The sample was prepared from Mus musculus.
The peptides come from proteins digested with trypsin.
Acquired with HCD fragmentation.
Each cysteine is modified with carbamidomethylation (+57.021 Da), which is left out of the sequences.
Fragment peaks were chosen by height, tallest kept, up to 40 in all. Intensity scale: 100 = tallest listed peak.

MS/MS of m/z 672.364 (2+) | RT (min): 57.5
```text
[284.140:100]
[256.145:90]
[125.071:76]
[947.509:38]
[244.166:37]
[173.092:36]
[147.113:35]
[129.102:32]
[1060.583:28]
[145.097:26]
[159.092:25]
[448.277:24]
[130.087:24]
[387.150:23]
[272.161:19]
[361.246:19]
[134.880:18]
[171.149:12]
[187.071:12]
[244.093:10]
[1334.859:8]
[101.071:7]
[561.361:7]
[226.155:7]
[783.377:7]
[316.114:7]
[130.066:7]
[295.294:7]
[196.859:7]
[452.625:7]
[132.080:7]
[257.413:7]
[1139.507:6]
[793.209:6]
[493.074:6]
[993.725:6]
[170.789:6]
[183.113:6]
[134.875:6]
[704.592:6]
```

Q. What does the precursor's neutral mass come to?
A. The expression (m/z − 1.00728) × 2 evaluates to 1342.713 Da.

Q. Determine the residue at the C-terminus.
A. K = lysine.

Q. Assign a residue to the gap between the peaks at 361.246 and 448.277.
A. The interval measures 87.031 and matches serine (S), residue mass 87.032.

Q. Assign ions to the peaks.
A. y1 +K (147.113); y3 +TL (361.246); y4 +S (448.277); y5 +I (561.361); y9 (947.509); y10 +L (1060.583); b2 +PW (284.140); y1-H2O (129.102); y1-NH3 (130.087); a2 (256.145); internal-GE (187.071); internal-AIS (272.161); internal-GEE (316.114); internal-GEEA (387.150); W immonium (159.092)

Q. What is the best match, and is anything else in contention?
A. PWLGEEAISTLK
P(correct): 0.99
Also possible: none found